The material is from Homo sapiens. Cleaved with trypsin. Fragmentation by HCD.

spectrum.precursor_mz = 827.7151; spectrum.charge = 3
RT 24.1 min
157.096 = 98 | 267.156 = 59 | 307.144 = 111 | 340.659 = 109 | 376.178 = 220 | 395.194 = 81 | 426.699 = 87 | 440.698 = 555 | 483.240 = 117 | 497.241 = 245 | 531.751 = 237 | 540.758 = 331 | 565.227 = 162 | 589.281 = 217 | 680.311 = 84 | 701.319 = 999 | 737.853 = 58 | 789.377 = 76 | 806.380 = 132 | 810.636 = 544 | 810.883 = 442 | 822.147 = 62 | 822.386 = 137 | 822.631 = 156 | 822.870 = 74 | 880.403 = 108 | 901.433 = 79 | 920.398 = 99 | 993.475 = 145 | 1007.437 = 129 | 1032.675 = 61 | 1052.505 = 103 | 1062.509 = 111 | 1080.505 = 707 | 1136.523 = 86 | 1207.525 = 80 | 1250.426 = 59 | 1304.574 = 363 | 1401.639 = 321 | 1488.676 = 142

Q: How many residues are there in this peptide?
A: Number of residues: 22.

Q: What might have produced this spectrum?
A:
1. (+42.01)-REQSHAEISPPAESGQAVEEC(+57.02)K - 0.99

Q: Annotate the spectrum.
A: 307.144 is y2, 340.659 is b5++, 376.178 is b6++, 395.194 is int. PPAE, 440.698 is b7++, 497.241 is b8++, 531.751 is b9-H2O++, 540.758 is b9++, 565.227 is y4, 589.281 is b10++, 680.311 is b5, 701.319 is y13++, 737.853 is b13++, 993.475 is b8, 1007.437 is y9, 1052.505 is a9, 1080.505 is b9, 1207.525 is y11, 1304.574 is y12, 1401.639 is y13, 1488.676 is y14